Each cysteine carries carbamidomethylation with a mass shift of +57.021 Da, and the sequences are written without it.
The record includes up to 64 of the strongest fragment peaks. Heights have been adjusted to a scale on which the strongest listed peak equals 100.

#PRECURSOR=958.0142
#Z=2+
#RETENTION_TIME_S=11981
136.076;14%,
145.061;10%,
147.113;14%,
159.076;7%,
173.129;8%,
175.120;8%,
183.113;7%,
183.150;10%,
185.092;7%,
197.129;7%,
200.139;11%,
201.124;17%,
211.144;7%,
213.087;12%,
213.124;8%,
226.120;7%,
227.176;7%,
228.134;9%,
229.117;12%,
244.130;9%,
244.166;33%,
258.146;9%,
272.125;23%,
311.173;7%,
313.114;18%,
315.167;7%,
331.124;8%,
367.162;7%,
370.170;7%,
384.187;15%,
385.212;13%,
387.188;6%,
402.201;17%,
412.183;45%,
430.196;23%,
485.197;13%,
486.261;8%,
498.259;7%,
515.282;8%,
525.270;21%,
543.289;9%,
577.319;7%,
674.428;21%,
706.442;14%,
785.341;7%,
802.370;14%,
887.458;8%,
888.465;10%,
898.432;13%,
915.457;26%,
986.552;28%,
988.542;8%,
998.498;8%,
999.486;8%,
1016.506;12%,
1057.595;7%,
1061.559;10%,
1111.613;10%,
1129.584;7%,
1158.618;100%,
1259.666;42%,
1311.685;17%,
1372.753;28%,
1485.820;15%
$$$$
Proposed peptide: SAN(deam)GVILTPGNTDGFLLPK
Certainty: firm
Modified residues: deamidation on N3
Intensity explained: 51%
Bond coverage: 10 of 18
Source protein: tRNA 2'-phosphotransferase 1 (TRPT1, Q86TN4)
Residues: 194-212
Organism: Homo sapiens
Order taken from the database: S1-A2, N3-G4, G10-D13, G14-L17
Interpreted peaks: y1 (147.113) | y2 (244.166) | y6 (674.428) | y10 (1061.559) | y11 (1158.618) | y12 (1259.666) | y13 (1372.753) | y14 (1485.820) | b2 (159.076) | b4 (331.124) | b5 (430.196) | b4-H2O (313.114) | b5-H2O (412.183) | b6-H2O (525.270) | a5 (402.201) | internal LP-CO (183.150) | internal LP (211.144) | internal IL (227.176) | internal N(deam)GV (272.125) | internal TPGN (370.170) | internal PGNTD (485.197)

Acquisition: Organism: Homo sapiens. Experimental condition: material: cell line; strain: OVCAR3. Protein cleavage by trypsin. These are HCD spectra.